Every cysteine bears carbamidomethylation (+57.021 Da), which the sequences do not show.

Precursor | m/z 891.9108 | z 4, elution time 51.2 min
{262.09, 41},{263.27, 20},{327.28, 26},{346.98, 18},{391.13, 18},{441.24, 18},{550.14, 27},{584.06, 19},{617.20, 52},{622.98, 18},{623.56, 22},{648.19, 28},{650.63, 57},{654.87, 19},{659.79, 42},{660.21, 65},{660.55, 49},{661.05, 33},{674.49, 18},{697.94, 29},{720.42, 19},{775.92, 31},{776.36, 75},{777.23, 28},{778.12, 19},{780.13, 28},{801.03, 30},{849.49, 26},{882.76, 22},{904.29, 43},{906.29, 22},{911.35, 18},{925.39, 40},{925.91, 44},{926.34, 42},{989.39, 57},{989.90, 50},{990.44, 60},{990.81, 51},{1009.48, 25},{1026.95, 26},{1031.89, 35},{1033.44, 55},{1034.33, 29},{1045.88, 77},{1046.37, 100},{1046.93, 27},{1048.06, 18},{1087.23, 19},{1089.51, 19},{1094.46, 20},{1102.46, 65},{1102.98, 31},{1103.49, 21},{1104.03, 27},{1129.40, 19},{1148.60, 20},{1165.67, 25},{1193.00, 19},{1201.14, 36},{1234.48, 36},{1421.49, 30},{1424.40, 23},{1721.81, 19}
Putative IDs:
1. LMAEREYGSCSHHYQQLLQSLEQGAQEESR, 0.90
Formula: C148H230N46O53S2 | Monoisotopic mass: 3563.6158 Da | Precursor mass error: -0.5 ppm | Protein match: Plectin (PLEC, Q15149) | Residues: 1089-1118 | Species: Homo sapiens | Neutral mass: 3563.614 Da
Ion assignments: 1046.37 b17^2, 776.36 y7, 1102.46 b18^2, 660.21 b16^3, 989.39 b16^2, 1033.44 y9, 617.20 y11^2 or b15^3, 904.29 y8, 262.09 y2, 925.39 b15^2, 1201.14 b20-18^2, 1421.49 b12, 697.94 b17^3, 1034.33 y9 M+1, 780.13 b13^2, 777.23 y7 M+1, 648.19 y5, 849.49 y15-18^2, 1009.48 a9, 1721.81 b14, 1129.40 y10-17, 391.13 y3

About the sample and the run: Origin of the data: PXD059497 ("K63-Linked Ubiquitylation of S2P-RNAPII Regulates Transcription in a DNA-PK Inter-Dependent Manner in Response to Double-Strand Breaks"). Species sampled: Homo sapiens. Experimental condition: strain: U2OS; material: cell lysate immunoprecipitate; treatment: untreated control; antibody: control IgG; extract: immunoprecipitation, on-bead digestion. The proteins had been digested by trypsin. Data were collected with HCD fragmentation on Orbitrap Fusion Lumos. MS2 resolution: low (0.5 m/z tolerance).